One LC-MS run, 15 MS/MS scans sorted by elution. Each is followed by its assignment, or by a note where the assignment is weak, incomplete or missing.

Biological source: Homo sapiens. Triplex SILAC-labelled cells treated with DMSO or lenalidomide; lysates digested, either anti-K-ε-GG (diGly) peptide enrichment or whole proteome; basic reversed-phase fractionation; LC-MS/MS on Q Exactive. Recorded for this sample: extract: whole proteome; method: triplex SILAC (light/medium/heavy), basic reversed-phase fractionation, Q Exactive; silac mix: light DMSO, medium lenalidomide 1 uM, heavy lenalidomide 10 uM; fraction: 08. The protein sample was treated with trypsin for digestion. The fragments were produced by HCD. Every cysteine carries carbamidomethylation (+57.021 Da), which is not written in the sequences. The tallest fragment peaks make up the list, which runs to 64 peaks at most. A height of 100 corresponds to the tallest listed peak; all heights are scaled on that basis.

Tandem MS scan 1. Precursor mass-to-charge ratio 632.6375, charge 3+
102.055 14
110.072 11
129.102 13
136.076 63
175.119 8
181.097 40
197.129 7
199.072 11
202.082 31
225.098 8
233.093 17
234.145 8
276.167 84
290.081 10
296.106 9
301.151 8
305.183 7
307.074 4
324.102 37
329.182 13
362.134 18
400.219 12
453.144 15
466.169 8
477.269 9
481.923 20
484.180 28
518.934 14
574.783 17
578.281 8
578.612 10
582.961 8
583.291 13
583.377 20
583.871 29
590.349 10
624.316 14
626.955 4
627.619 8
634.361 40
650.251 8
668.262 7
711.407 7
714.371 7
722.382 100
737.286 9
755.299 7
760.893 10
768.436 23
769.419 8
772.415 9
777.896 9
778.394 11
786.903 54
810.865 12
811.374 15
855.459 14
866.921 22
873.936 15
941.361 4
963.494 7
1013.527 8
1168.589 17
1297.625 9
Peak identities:
722.382 y13^2
276.167 y2
136.076 imm Y
786.903 y14^2
324.102 b2
866.921 y15^2
481.923 y13^3
574.783 y10^2
453.144 b3
102.055 imm E
624.316 y11^2
810.865 b14^2
778.394 y14-NH3^2
578.612 y15^3 13C
290.081 internal-CE
777.896 y14-H2O^2
296.106 a2
175.119 y1
578.281 y15^3
197.129 internal-PV
626.955 precursor-NH3^3
Sequence: YCEPVVKGEASERDTR, 90%
Chemical formula: C78H126N24O29S | Intensity explained: 48% | Order not shown by the fragments: P4-V5, K7-D14

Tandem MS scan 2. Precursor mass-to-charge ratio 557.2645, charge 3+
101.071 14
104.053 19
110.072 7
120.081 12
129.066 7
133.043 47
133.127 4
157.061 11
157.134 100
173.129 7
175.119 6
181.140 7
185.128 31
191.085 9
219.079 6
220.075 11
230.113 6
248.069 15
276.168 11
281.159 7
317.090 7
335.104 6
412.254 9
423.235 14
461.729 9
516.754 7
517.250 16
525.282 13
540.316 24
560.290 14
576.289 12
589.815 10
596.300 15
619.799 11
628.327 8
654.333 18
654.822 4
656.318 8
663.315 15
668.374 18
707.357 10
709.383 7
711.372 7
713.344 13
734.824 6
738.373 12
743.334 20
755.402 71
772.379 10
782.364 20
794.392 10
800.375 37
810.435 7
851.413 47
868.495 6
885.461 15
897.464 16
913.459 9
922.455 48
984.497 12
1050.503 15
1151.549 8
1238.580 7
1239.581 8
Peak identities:
157.134 a2
922.455 y8
851.413 y7
133.043 imm C(cam)
185.128 b2
743.334 y13^2
517.250 y9-NH3^2
663.315 y12^2
248.069 internal-CS
1050.503 y9
423.235 y3
560.290 y4
101.071 imm Q
576.289 y10^2
120.081 imm F
276.168 y2
220.075 internal-CS-CO
619.799 y11^2
707.357 y5
794.392 y6
461.729 y8^2
1239.581 y11 13C
1151.549 y10
1238.580 y11
110.072 imm H
516.754 y9-H2O^2
129.066 internal-AG
317.090 internal-CSS-H2O
335.104 internal-CSS
175.119 y1
230.113 internal-TQ
734.824 y13-NH3^2
Sequence: AICSSTQAGSFHFTR, 99%
Chemical formula: C71H108N22O23S | Intensity explained: 56% | Order not shown by the fragments: A1-I2

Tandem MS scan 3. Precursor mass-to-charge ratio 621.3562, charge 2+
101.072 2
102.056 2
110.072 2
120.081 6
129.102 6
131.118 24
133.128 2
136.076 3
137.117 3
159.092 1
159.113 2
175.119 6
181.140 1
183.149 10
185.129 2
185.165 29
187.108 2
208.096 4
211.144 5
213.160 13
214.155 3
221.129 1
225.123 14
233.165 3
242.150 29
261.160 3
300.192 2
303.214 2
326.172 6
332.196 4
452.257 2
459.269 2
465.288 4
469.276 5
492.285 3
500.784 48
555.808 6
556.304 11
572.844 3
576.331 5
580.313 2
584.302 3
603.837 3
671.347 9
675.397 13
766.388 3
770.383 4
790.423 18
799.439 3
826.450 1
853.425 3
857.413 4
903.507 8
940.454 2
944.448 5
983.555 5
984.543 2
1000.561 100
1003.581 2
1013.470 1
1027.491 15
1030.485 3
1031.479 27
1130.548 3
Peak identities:
1000.561 y8
500.784 y8^2
242.150 b2
790.423 y6
225.123 b2-NH3
675.397 y5
556.304 y9-NH3^2
183.149 internal-PL-CO
903.507 y7
555.808 y9-H2O^2
175.119 y1
326.172 internal-PLD
576.331 y4
211.144 internal-PL
214.155 a2
452.257 y7^2
101.072 imm Q
303.214 y2
Sequence: IQPLDVCIKR, 99%
Chemical formula: C54H96N16O15S | Intensity explained: 55% | Order not shown by the fragments: I1-Q2, C7-I8

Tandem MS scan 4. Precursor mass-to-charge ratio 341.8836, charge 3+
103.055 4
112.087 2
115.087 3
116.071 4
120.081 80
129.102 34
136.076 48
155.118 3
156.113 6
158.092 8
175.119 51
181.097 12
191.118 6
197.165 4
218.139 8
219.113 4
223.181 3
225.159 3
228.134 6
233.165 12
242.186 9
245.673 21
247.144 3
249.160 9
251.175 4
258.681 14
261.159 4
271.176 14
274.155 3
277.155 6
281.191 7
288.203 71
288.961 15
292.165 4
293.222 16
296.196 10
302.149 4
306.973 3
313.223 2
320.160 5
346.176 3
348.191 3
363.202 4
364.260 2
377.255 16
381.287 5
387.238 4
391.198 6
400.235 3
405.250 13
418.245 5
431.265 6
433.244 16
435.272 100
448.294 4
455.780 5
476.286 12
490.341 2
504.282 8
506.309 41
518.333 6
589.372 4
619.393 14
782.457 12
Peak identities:
435.272 y3
120.081 imm F
288.203 y2
175.119 y1
136.076 imm Y
506.309 y4
377.255 a3
619.393 y5
271.176 y2-NH3
405.250 b3
233.165 internal-FL-CO
476.286 internal-KYLA
782.457 y6
249.160 internal-YL-CO
242.186 b2
158.092 y1-NH3
218.139 y3^2
191.118 internal-AF-CO
277.155 internal-YL
518.333 b4
455.780 y7^2
418.245 y3-NH3
387.238 b3-H2O
261.159 internal-FL
219.113 internal-AF
589.372 b5
292.165 internal-KY
348.191 internal-YLA
225.159 b2-NH3
490.341 a4
112.087 imm R-NH3
Sequence: LKYLAFLR, 99%
Chemical formula: C51H82N12O10 | Intensity explained: 70% | Order not shown by the fragments: none

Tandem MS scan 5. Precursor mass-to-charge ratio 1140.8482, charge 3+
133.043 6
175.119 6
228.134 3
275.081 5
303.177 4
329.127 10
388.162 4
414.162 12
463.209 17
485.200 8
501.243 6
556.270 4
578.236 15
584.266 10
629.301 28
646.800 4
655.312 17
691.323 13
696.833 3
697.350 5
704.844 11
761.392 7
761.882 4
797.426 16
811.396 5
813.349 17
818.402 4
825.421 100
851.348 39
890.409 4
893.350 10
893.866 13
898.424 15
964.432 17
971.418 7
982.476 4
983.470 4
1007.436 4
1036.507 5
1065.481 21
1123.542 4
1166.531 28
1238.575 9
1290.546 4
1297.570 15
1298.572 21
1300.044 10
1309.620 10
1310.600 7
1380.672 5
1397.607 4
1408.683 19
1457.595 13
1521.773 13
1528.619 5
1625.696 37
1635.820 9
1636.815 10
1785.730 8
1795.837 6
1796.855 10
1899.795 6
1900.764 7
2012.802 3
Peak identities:
825.421 b7
851.348 y6
1625.696 y13
629.301 b5
1166.531 y9
1298.572 y22^2
1065.481 y8
1408.683 b13
813.349 y13^2
655.312 b12^2
964.432 y7
463.209 y3
797.426 a7
578.236 y4
898.424 b16^2
1297.570 y10
691.323 y5
1457.595 y11
1521.773 b14
414.162 internal-PNSD
704.844 b13^2
329.127 internal-CPA
1636.815 b15 13C
1796.855 b16 13C
584.266 internal-PNSDAV
1309.620 b12
893.350 y14^2
1238.575 b11
1635.820 b15
1785.730 y14
485.200 internal-PNSDA
761.392 b14^2
1899.795 y15
501.243 b4
1795.837 b16
175.119 y1
133.043 imm C(cam)
275.081 internal-NC
1036.507 b9
1528.619 y12
646.800 b12-NH3^2
1123.542 b10
303.177 y2
982.476 b18^2
818.402 b15^2
228.134 internal-LN
Sequence: SRQQ[+0.9840]QPVPNSDAVLNCPACMTTLCLDCQR, 50%; or SRQ[+0.9840]QQPVPNSDAVLNCPACMTTLCLDCQR, 45%
These differ only in where the modification sits.

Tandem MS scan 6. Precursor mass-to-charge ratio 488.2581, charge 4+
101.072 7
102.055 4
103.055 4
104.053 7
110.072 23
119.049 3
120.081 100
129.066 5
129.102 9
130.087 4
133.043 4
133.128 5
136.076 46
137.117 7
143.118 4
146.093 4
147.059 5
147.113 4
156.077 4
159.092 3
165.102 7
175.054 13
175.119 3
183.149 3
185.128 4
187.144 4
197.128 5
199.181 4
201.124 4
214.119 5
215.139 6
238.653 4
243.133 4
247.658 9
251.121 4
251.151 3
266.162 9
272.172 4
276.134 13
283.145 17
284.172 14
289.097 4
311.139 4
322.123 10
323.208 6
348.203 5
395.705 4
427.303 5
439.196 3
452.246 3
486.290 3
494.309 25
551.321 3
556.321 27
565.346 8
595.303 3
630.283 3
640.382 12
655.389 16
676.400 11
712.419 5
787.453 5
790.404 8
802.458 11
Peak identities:
120.081 imm F
136.076 imm Y
494.309 y4
110.072 imm H
283.145 a2
284.172 y2
276.134 internal-FQ
640.382 internal-PPKFGL
676.400 y12^2
129.102 y1-H2O
266.162 y2-H2O
247.658 y4^2
565.346 y5
101.072 imm Q
323.208 internal-PPK
712.419 y6
348.203 internal-PIH
147.113 y1
133.043 imm C(cam)
311.139 b2
289.097 internal-QC
130.087 y1-NH3
439.196 b3
251.151 internal-IH
Sequence: YFQCPPKFGLFAPIHK, 99%
Chemical formula: C96H136N22O20S | Intensity explained: 60% | Order not shown by the fragments: Y1-F2, P5-L10, P13-I14

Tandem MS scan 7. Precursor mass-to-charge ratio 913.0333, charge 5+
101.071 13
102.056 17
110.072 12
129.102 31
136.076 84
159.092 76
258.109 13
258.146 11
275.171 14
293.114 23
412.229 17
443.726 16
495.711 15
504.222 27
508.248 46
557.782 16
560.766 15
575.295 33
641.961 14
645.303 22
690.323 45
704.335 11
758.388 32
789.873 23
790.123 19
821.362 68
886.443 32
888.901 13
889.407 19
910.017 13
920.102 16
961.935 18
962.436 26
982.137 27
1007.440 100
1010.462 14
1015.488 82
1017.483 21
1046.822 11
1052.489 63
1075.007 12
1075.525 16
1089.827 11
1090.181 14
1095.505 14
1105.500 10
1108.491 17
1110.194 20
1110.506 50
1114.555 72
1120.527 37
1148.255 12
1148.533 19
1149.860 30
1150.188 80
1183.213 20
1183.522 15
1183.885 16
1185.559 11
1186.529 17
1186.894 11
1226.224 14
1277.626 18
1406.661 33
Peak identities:
1007.440 y7
136.076 imm Y
1015.488 b8
1150.188 y28^3 13C
159.092 imm W
1114.555 b9
821.362 y6
1052.489 y26^3
508.248 b8^2
690.323 y5
1120.527 y8
575.295 y4
1406.661 b11
758.388 b6
886.443 b7
129.102 y1-H2O
1149.860 y28^3
504.222 y7^2
293.114 internal-YE
645.303 b5
889.407 y14^2 13C
1277.626 b10
412.229 y3
102.056 imm E
443.726 b7^2
557.782 b9^2
560.766 y8^2
495.711 y7-NH3^2
275.171 y2
1095.505 y27^3
101.071 imm Q
258.109 internal-QE
888.901 y14^2
110.072 imm H
1185.559 b30^3
258.146 y2-NH3
Sequence: KLNECLQEVYEPDWPGRDEANKIAENNDLLWMDYHQK, 90%
Chemical formula: C200H298N54O65S2 | Intensity explained: 72% | Order not shown by the fragments: K1-C5, P12-I23, A24-L29, Q36-K37

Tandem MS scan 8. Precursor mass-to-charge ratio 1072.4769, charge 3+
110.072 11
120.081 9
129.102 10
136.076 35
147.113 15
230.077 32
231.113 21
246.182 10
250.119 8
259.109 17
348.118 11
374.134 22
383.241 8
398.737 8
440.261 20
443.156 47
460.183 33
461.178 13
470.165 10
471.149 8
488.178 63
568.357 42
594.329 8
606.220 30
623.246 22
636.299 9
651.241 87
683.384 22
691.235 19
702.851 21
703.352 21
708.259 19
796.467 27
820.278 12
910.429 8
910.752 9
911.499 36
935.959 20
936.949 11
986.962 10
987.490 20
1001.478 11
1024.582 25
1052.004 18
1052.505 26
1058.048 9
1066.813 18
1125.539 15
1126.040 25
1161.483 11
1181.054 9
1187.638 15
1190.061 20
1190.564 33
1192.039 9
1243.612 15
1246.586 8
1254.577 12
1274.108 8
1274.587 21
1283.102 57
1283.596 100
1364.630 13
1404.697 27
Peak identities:
1283.596 y22^2 13C
651.241 b5
488.178 b4
1283.102 y22^2
568.357 y5
911.499 y8
136.076 imm Y
460.183 a4
1190.564 y20^2 13C
230.077 internal-DN
796.467 y7
1404.697 y12
1052.505 y18^2 13C
1126.040 y19^2 13C
1024.582 y9
623.246 a5
683.384 y6
374.134 b3
703.352 y12^2 13C
702.851 y12^2
1274.587 y22-NH3^2
231.113 a2
935.959 y16^2
1190.061 y20^2
440.261 y4
691.235 b6-NH3
708.259 b6
1052.004 y18^2
259.109 b2
1125.539 y19^2
1187.638 y10
147.113 y1
1364.630 y23^2
1254.577 y21^2
820.278 b7-NH3
1001.478 y17^2
110.072 imm H
129.102 y1-H2O
246.182 y2
470.165 b4-H2O
120.081 imm F
1181.054 y20-H2O^2
398.737 y7^2
383.241 y3
594.329 y10^2
471.149 b4-NH3
Sequence: [-17.0265]-QFDNYGEEFTMHDTIGCYLDIDKGHVK, 99%
Chemical formula: C142H203N35O47S2 | Intensity explained: 81% | Order not shown by the fragments: Q1-F2, H12-I15, G16-C17

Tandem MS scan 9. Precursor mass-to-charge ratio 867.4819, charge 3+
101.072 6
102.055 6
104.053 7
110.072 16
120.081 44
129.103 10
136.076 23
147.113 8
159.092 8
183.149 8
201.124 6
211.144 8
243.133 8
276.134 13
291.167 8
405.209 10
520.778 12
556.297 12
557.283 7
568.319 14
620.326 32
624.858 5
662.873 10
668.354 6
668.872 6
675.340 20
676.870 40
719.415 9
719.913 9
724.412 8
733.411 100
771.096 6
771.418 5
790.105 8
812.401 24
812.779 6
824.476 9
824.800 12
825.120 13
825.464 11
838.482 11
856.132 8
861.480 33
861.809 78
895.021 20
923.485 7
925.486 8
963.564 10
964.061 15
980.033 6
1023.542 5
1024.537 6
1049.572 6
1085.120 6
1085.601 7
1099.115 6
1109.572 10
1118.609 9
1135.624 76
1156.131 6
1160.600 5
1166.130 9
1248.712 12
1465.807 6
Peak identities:
733.411 b12^2
861.809 precursor-NH3^3
1135.624 y11
676.870 b11^2
861.480 precursor-H2O^3
620.326 b10^2
812.401 y8
675.340 y7
895.021 b15^2
110.072 imm H
568.319 y11^2
520.778 b8^2
1248.712 y12
556.297 b9^2
838.482 b14^2
129.103 y1-H2O
405.209 y4
183.149 internal-LP-CO
211.144 internal-LP
925.486 y9
724.412 b12-H2O^2
291.167 y3
147.113 y1
557.283 b4
101.072 imm Q
102.055 a1
1465.807 b12
668.354 b11-NH3^2
624.858 y12^2
Sequence: ERRDEQILAQLLPLLHGNVNGSK, 99%
Chemical formula: C112H190N36O35 | Intensity explained: 65% | Order not shown by the fragments: E1-D4, E5-L8, P13-L14, G17-V19, G21-S22

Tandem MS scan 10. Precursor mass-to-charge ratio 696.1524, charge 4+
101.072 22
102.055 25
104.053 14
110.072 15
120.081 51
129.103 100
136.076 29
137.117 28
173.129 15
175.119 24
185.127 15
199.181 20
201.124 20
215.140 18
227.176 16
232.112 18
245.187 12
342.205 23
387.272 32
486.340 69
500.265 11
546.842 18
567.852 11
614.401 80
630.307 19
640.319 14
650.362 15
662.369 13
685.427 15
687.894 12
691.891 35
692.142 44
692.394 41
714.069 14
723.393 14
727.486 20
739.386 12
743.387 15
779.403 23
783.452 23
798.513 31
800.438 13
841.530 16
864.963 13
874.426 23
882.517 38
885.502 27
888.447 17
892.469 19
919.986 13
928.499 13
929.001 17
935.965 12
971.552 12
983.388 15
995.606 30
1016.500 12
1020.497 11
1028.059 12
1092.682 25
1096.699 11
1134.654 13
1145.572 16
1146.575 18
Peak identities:
614.401 y5
486.340 y4
692.142 precursor-NH3^4 13C
692.394 precursor-NH3^4 13C2
691.891 precursor-NH3^4
387.272 y3
798.513 b7
102.055 imm E
175.119 y1
101.072 imm Q
727.486 y6
929.001 y15^2 13C
841.530 y7
685.427 b6
723.393 b18^3
928.499 y15^2
919.986 y15-NH3^2
1028.059 b17^2
Sequence: KTQLTLIKQEIEKEEENLQVVLR, 90%
Chemical formula: C122H213N33O40 | Intensity explained: 36% | Order not shown by the fragments: K1-L6, Q9-E16, V21-L22

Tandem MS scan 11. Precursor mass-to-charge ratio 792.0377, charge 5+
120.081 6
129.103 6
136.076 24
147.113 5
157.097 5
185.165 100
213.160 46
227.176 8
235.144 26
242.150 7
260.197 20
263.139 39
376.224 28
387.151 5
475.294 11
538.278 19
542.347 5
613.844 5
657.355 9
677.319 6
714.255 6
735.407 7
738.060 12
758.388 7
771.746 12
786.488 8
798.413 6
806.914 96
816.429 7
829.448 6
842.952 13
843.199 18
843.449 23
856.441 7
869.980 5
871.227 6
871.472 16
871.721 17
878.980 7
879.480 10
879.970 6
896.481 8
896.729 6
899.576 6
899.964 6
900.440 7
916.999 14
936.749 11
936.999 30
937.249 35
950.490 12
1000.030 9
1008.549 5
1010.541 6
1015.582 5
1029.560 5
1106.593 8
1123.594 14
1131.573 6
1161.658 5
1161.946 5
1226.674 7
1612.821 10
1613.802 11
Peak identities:
185.165 a2
806.914 y15^2
213.160 b2
263.139 internal-YV
376.224 b3
235.144 internal-YV-CO
136.076 imm Y
260.197 y2
538.278 y15^3
1123.594 y32^3
950.490 y18^2
771.746 y23^3
475.294 b4
1612.821 y15
657.355 y12^2
1000.030 y19^2
786.488 y7
856.441 y16^2
1226.674 y11
758.388 y14^2
899.964 y17^2
129.103 y1-H2O
899.576 y8
387.151 internal-PSDS
613.844 y11^2
157.097 internal-GV
147.113 y1
Sequence: VIYVLPMLTIKEDKGTGVVTSVPSDSPDDIAALRDLK, 90%
Chemical formula: C176H295N43O57S | Intensity explained: 60% | Order not shown by the fragments: V1-I2, P6-K14, G15-V18, S24-D25, P27-D29, A31-D35

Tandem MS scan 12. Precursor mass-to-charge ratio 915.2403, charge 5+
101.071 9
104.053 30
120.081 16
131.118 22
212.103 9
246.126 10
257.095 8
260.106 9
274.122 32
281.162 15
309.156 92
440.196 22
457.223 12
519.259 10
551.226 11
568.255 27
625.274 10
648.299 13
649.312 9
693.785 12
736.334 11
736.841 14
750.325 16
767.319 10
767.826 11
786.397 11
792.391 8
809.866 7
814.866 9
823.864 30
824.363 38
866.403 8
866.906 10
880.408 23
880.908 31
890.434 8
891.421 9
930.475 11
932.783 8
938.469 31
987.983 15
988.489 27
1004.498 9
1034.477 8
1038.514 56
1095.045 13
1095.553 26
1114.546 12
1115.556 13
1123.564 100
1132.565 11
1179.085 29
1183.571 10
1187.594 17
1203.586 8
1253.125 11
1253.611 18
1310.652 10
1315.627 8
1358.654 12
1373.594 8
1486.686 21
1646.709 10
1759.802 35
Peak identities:
1123.564 y19^2
309.156 internal-PPN
1038.514 y17^2
824.363 b14^2 13C
1759.802 b15
274.122 b2
880.908 b15^2 13C
938.469 y24^3
823.864 b14^2
104.053 imm M
1179.085 y20-NH3^2
568.255 internal-PPNMQ
988.489 y16^2 13C
1095.553 y18^2 13C
880.408 b15^2
440.196 internal-PPNM
1187.594 y20^2
750.325 b13^2
120.081 imm F
987.983 y16^2
1095.045 y18^2
1115.556 y9-NH3
648.299 y5
1358.654 y23^2
1114.546 y19-H2O^2
693.785 b12^2
930.475 y15^2
1253.125 y21^2
246.126 a2
1646.709 b14
625.274 internal-PPNMQG
519.259 y4
212.103 internal-PN
1004.498 y8
101.071 imm Q
814.866 b14-H2O^2
891.421 y7
260.106 internal-MQ
1034.477 b18^2
Sequence: LCSEMEELAEHGIFLPPNMQGLTDDQIEELKLKDEWGEK, 90%
Chemical formula: C199H311N49O68S3 | Intensity explained: 76% | Order not shown by the fragments: L1-C2, S3-G12, P17-N18, D25-K31, K33-D34, W36-K39

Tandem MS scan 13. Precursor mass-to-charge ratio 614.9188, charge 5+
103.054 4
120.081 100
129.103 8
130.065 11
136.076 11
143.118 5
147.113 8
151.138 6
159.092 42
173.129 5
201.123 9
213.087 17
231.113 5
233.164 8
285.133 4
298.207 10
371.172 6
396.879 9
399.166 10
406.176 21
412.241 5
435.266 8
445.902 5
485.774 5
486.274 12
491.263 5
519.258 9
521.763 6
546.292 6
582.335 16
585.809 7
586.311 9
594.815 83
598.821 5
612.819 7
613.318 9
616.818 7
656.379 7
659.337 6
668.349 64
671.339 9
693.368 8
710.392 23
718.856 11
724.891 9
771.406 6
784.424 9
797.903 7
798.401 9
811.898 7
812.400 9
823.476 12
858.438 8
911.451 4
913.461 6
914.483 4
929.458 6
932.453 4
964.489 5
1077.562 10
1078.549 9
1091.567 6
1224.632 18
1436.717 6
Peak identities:
120.081 imm F
594.815 y10^2
668.349 y11^2
159.092 imm W
1224.632 b10
213.087 internal-PD
718.856 b12^2
136.076 imm Y
1077.562 b9
399.166 internal-PDW
724.891 y12^2
586.311 y10-H2O^2 13C
613.318 b10^2 13C
396.879 y10^3
812.400 b13^2 13C
147.113 y1
129.103 y1-H2O
612.819 b10^2
811.898 b13^2
585.809 y10-H2O^2
546.292 y9^2
1436.717 b12
1091.567 y9
445.902 y11^3
Sequence: YPGIKFEELFPDWIFPSESERDKIK, 90%
Chemical formula: C146H212N32O41 | Intensity explained: 60% | Order not shown by the fragments: Y1-L9, P11-D12, S17-I24

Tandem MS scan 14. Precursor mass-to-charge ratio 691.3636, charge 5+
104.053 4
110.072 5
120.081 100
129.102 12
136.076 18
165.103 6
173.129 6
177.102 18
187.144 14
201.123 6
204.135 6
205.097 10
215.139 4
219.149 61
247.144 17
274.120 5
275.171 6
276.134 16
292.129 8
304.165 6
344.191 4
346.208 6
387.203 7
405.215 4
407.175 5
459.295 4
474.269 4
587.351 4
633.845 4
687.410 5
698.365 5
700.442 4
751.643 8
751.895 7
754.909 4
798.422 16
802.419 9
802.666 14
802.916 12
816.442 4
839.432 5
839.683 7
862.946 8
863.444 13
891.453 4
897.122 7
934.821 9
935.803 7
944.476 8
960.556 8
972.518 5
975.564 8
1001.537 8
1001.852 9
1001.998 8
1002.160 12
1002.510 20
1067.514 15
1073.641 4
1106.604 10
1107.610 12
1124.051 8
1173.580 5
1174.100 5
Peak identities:
120.081 imm F
219.149 a2
136.076 imm Y
177.102 internal-FG-CO
247.144 b2
798.422 y15^2
1067.514 y19^2
187.144 internal-IT-CO
863.444 y23^3
129.102 y1-H2O
1107.610 b10
205.097 internal-FG
934.821 y25^3
292.129 internal-GFS
944.476 y17^2
1124.051 y20^2
1001.998 y18^2
862.946 y16^2
1001.537 y27^3
897.122 y24^3
173.129 internal-SL-CO
304.165 b3
346.208 y4
275.171 y3
201.123 internal-SL
204.135 y2
1173.580 y21^2
274.120 internal-GFS-H2O
110.072 imm H
972.518 y26^3
698.365 y13^2
687.410 y7
215.139 internal-IT
459.295 y5
754.909 y14^2
816.442 y8
344.191 internal-TNK
405.215 internal-GFSL
104.053 imm M
633.845 y12^2
Sequence: VFGFSLITNKVIMDYESLEKANHEEVLAAGK, 99%
Chemical formula: C156H246N38O48S | Intensity explained: 71% | Order not shown by the fragments: V1-F2, N9-K10, K20-H23, E25-V26, G30-K31

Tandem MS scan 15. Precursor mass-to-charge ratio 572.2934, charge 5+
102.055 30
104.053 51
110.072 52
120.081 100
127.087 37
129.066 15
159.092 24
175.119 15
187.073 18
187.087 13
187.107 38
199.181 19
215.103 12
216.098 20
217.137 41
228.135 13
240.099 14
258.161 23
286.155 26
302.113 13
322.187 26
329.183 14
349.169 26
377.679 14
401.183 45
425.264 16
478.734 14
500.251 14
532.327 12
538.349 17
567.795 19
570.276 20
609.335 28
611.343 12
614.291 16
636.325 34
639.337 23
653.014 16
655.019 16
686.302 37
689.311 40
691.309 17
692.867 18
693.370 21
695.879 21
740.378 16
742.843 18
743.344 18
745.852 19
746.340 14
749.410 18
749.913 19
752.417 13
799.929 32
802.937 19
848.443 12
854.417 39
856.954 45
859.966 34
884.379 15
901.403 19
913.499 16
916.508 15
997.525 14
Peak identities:
110.072 imm H
104.053 imm M
856.954 y14^2
401.183 b3
636.325 y10^2
799.929 y13^2
102.055 imm E
609.335 y15^3
286.155 b2
159.092 imm W
258.161 a2
693.370 y11^2 13C
749.913 y12^2 13C
567.795 y9^2
901.403 b8
692.867 y11^2
749.410 y12^2
538.349 y4
653.014 y16^3
913.499 y15^2
614.291 b5
425.264 y3
884.379 b8-NH3
175.119 y1
500.251 b4
997.525 y8
329.183 internal-LNT
848.443 y14-NH3^2
Sequence: VWDVNTGEMLNTLIHHCEAVLHLR, 99%
Chemical formula: C125H197N37O36S2 | Intensity explained: 44% | Order not shown by the fragments: V1-W2, T6-E8, C17-V20, H22-L23